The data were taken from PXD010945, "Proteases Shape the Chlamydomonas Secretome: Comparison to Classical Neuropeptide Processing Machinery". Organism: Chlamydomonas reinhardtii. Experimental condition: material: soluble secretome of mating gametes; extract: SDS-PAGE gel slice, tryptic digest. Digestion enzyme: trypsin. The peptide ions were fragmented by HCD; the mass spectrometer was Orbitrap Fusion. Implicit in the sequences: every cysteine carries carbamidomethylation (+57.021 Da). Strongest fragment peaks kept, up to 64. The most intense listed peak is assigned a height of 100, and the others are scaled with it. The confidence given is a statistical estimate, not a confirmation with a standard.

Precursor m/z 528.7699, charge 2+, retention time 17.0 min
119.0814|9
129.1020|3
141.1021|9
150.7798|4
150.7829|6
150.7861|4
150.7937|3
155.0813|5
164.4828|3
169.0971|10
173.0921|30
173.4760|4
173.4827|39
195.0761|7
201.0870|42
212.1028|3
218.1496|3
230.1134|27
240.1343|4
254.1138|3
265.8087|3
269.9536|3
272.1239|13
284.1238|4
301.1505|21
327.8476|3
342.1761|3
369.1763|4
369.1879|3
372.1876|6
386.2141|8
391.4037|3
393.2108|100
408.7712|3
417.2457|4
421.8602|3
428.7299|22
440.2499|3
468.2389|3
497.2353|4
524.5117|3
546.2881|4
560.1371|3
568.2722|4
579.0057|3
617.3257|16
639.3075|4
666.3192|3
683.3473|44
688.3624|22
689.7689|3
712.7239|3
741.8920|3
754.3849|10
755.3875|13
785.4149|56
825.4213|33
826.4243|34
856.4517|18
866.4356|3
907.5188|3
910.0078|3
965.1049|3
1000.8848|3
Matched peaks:
- y(2), 218.1496
- y(4), 417.2457
- y(5), 546.2881
- y(6), 617.3257
- y(7), 688.3624
- y(8), 785.4149
- y(8)++, 393.2108
- y(9), 856.4517
- y(9)++, 428.7299
- b(2), 201.0870
- b(3), 272.1239
- b(4), 369.1763
- y(1)-H2O, 129.1020
- b(3)-H2O, 254.1138
- a(2), 173.0921
- AP-CO internal, 141.1021
- AP internal, 169.0971
- APA internal, 240.1343
- PAAEQ internal, 497.2353
- PAAEQA internal, 568.2722
Call: AEAPAAEQAAK (high, 99%)
Elemental formula: C44H73N13O17
Calculated mass: 1055.5247 Da
Precursor error: +0.5 ppm
Bond coverage: 7 of 10
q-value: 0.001
Peptide ends: one end was not made by the enzyme